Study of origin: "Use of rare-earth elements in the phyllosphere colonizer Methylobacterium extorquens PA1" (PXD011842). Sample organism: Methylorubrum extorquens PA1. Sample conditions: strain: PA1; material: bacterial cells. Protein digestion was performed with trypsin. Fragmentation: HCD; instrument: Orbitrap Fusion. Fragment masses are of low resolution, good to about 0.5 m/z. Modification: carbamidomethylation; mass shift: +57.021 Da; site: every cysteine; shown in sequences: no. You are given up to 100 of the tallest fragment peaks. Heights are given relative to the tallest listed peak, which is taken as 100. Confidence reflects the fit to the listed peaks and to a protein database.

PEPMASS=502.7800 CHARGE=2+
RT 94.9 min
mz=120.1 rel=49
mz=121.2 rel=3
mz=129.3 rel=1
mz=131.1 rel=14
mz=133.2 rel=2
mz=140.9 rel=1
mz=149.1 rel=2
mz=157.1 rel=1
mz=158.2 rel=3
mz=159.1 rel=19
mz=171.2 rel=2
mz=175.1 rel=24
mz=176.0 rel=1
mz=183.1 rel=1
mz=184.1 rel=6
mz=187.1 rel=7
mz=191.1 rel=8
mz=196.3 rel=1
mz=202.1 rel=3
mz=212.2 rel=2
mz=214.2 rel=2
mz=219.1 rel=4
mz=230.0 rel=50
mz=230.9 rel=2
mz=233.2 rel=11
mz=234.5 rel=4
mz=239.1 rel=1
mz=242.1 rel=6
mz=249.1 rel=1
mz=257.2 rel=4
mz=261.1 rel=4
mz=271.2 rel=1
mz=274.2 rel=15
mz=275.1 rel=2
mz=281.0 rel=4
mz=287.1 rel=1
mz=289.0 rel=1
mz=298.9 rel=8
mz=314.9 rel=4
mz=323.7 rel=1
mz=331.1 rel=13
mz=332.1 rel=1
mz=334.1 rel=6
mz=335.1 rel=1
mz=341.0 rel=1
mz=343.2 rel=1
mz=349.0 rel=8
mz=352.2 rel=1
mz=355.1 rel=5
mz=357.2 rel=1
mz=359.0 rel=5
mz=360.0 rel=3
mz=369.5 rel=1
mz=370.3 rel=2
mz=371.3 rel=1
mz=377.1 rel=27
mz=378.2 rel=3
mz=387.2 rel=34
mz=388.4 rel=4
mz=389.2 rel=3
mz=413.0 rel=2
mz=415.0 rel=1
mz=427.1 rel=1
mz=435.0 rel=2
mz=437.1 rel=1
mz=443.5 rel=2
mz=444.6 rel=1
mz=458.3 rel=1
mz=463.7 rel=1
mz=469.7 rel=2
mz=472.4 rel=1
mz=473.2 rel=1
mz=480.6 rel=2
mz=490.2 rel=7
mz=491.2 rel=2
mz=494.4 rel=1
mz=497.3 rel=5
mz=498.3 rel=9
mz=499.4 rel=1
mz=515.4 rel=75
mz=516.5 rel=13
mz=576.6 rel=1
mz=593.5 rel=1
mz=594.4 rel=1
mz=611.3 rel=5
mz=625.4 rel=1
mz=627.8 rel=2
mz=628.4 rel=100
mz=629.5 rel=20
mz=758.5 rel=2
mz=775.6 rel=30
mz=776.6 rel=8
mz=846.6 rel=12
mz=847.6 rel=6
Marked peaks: F immonium (120.1), a1 (131.1), y1-NH3 (158.2), b1 (159.1), y1 (175.1), a2 (202.1), b2-H2O (212.2), b2 (230.0), y2-NH3 (257.2), y2 (274.2), y5++ (314.9), b3 (377.1), b3 isotope (378.2), y3 (387.2), b4 (490.2), b4 isotope (491.2), y4-H2O (497.3), y4-NH3 (498.3), y4-NH3 isotope (499.4), y4 (515.4), y4 isotope (516.5), y5 (628.4), y5 isotope (629.5), y6-NH3 (758.5), y6 (775.6), y6 isotope (776.6), y7 (846.6), y7 isotope (847.6)
Assignment: (carb)-DAFLQLVR
ID confidence: strong
Mods: carbamylation on the N-terminus
Molecular formula: C45H73N13O13
Precursor mass error: +0.4 ppm
Intensity explained: 75%
Bond coverage: 7 of 7
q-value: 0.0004
Order not shown by the fragments: none